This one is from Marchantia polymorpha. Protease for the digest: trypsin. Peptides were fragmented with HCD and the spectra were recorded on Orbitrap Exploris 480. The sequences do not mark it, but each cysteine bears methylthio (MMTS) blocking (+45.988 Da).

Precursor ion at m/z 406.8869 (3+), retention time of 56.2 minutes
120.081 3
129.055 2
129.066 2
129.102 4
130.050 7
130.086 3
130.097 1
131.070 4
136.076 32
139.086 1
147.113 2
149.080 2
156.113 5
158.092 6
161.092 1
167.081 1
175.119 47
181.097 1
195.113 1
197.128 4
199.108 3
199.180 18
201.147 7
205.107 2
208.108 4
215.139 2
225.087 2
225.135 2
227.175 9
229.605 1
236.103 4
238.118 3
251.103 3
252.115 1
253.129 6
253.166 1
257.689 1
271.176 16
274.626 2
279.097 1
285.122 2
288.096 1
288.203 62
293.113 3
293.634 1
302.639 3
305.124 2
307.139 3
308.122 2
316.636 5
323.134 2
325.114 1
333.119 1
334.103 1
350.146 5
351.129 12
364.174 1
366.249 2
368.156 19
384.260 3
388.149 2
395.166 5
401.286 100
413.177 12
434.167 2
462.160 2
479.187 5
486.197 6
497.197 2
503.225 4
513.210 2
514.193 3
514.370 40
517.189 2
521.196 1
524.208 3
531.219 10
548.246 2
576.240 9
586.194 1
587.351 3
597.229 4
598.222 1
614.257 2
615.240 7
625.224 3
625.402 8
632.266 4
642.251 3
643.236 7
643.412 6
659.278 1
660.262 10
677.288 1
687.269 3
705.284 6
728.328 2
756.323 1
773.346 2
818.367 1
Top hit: LDKFYLLLR with a calcium ion in place of two protons (+37.947 Da) (unlocalised) (0.90)
Observed mass: 1217.639 Da
Interpreted peaks:
- 120.081: Imm-F
- 136.076: Imm-Y
- 158.092: y1-NH3
- 175.119: y1
- 199.180: LL-CO internal
- 201.147: y3++
- 227.175: LL internal
- 257.689: y4++
- 271.176: y2-NH3
- 288.203: y2
- 384.260: y3-NH3
- 401.286: y3
- 514.370: y4
- 818.367: b6